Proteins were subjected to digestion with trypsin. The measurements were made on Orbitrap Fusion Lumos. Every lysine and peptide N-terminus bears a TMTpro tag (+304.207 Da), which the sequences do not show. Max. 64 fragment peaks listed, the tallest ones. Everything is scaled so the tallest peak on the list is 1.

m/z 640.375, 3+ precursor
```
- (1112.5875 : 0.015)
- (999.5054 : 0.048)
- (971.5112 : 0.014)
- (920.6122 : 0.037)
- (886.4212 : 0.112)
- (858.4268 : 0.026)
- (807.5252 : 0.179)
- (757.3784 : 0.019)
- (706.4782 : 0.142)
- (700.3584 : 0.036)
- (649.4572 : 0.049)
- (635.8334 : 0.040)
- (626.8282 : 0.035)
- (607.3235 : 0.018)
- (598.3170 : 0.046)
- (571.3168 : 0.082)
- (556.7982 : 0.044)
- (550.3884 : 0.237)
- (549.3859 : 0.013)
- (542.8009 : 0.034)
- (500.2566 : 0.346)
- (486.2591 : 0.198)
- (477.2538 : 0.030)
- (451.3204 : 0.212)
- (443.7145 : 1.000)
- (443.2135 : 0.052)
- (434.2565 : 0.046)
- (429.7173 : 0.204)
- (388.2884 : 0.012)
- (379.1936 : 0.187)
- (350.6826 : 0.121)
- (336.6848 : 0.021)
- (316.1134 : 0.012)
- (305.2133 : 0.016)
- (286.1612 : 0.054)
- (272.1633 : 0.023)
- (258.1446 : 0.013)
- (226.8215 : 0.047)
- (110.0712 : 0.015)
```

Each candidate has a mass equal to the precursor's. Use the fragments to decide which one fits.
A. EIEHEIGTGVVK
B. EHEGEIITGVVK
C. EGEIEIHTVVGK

EHEGEIITGVVK, option B.

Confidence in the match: secure
Marked peaks: 110.0712 [immonium H] | 258.1446 [internal TGV] | 286.1612 [b2++] | 305.2133 [cleaved tag] | 316.1134 [internal EGE] | 350.6826 [b3++] | 379.1936 [b4++] | 434.2565 [b1] | 443.7145 [b5++] | 451.3204 [y1] | 500.2566 [b6++] | 550.3884 [y2] | 556.7982 [b7++] | 571.3168 [b2] | 598.3170 [b8-H2O++] | 607.3235 [b8++] | 626.8282 [b9-H2O++] | 635.8334 [b9++] | 649.4572 [y3] | 700.3584 [b3] | 706.4782 [y4] | 757.3784 [b4] | 807.5252 [y5] | 858.4268 [a5] | 886.4212 [b5] | 920.6122 [y6] | 971.5112 [a6] | 999.5054 [b6] | 1112.5875 [b7]